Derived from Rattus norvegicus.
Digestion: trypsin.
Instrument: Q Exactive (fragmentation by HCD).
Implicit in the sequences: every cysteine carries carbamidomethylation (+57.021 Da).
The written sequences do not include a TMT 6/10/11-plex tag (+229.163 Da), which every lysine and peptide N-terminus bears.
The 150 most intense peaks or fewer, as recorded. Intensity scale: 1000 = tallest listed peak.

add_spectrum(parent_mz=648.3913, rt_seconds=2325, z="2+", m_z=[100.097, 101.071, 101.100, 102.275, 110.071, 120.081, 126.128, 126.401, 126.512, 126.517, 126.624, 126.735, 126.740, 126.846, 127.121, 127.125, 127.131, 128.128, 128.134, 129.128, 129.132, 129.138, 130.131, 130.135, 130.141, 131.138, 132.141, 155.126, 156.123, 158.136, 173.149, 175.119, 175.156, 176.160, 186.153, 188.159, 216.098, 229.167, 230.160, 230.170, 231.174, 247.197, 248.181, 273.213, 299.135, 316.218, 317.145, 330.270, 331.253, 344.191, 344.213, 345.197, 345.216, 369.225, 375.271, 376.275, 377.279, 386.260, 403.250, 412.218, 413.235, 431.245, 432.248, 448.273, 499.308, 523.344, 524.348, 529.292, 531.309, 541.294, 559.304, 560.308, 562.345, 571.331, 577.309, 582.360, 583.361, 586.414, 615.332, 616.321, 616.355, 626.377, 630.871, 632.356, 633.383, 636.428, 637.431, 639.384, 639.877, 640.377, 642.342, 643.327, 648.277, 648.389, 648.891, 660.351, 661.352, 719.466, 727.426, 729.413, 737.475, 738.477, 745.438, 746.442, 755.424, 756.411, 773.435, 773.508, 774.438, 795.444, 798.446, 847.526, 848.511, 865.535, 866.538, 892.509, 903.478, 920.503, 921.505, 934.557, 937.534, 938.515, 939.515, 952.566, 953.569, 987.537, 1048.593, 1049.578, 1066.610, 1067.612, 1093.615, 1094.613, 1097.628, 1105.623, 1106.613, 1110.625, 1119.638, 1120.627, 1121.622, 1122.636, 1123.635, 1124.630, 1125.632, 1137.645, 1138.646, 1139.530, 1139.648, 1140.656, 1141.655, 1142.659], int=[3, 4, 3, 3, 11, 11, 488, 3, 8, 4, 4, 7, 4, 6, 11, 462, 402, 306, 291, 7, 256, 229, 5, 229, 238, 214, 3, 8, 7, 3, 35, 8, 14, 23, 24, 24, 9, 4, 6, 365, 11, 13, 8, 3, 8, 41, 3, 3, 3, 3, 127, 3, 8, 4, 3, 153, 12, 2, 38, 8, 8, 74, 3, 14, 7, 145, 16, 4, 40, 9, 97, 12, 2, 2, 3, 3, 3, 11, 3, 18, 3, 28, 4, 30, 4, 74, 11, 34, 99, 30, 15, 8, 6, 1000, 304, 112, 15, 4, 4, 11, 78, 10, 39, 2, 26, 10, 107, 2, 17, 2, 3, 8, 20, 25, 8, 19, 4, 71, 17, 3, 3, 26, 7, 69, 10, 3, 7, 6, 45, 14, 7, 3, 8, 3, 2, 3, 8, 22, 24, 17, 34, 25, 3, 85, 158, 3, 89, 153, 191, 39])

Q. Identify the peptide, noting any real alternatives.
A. NSQTLFK
Match confidence: very strong, 99%
Other candidates: -

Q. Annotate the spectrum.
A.
prec++ 648.389
reporter 126.128
reporter 127.125
reporter 127.131
intact tag 230.170
reporter 128.128
prec++ isotope 648.891
reporter 128.134
reporter 129.132
reporter 130.141
reporter 129.138
reporter 130.135
reporter 131.138
y1 376.275
y2 523.344
b1 344.213
b4 660.351
b5 773.435
prec-NH3++ 639.877
b3 559.304
y4 737.475
b2 431.245
y3 636.428
b6 920.503
y6 952.566
a1 316.218
a3 531.309
a5 745.438
a2 403.250
prec-H2O++ 639.384
prec-NH3++ isotope 640.377
a4 632.356
b5-H2O 755.424
y5 865.535
y5-NH3 848.511
a6 892.509
b6 isotope 921.505
b5 isotope 774.438
y2 isotope 524.348
b4-H2O 642.342
b4 isotope 661.352
y1 isotope 377.279
b3 isotope 560.308
intact tag isotope 231.174
y3 isotope 637.431
imm(F) 120.081
reporter 127.121
y4 isotope 738.477
y6 isotope 953.569
b5-NH3 756.411
b3-H2O 541.294
internal-SQ 216.098
b1 isotope 345.216
y5-H2O 847.526
internal-SQT-H2O 299.135
b4-NH3 643.327
b2-H2O 413.235
y5 isotope 866.538
reporter 129.128
reporter 130.131
imm(Q) 101.071
b6-NH3 903.478
y4-H2O 719.466
b2 isotope 432.248
internal-SQT 317.145
y6-H2O 934.557
reporter isotope 132.141
a5 isotope 746.442

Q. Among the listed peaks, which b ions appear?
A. b1, b2, b3, b4, b5 and b6.

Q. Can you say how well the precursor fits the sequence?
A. The theoretical m/z is 648.3898, which gives an error of +2.3 ppm.